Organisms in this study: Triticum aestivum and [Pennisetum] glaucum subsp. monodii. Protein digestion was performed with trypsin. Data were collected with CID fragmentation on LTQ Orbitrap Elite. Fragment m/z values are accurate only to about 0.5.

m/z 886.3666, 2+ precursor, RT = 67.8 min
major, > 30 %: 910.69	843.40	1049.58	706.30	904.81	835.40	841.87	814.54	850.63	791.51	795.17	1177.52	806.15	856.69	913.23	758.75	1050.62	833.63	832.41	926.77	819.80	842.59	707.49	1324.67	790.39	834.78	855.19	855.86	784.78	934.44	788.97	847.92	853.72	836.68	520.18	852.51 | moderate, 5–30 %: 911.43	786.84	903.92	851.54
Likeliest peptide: SSSDAFQDVEGESEER (very high)
Modified residues: none; Precursor mass error: +0.3 ppm; Bond coverage: 7 of 15; Order taken from the database: S1-A5, G11-E12, S13-R16
Explained peaks:
y9 1049.58
y6 706.30
y7 835.40
y10 1177.52
y9+i 1050.62
y6+i 707.49
y11 1324.67
y8 934.44
y4 520.18